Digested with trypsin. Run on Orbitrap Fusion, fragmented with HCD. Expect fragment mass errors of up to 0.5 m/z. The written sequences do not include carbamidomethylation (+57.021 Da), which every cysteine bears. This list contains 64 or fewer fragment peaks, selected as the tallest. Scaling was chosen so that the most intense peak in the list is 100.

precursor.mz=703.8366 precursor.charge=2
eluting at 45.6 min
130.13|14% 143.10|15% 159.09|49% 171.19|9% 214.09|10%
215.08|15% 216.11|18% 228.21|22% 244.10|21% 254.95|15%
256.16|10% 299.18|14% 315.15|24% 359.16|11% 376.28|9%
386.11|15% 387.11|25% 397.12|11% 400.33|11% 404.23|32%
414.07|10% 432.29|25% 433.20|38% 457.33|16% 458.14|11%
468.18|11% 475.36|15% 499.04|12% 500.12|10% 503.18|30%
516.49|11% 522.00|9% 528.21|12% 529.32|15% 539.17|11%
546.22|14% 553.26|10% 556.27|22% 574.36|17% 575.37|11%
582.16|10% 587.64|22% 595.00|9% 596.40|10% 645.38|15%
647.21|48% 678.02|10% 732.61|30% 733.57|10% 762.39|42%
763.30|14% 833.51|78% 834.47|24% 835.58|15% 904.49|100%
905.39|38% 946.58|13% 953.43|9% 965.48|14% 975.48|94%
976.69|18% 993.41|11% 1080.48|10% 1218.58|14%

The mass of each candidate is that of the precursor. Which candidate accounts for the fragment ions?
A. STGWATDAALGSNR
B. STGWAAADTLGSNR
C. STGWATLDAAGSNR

B, which is STGWAAADTLGSNR. b and y ions matched to peaks: 8 for A, 13 for B and 8 for C.

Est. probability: 0.99
Fragment assignments:
159.09: W immonium
171.19: b2-H2O
228.21: b3-H2O
359.16: y3-NH3
376.28: y3
404.23: a4
414.07: b4-H2O
432.29: b4
433.20: y4
475.36: a5
503.18: b5
529.32: y5-NH3
546.22: y5 or a6
556.27: b6-H2O
574.36: b6
645.38: b7
647.21: y6
762.39: y7
763.30: y7 13C
833.51: y8
834.47: y8 13C
904.49: y9
905.39: y9 13C
975.48: y10
1218.58: y12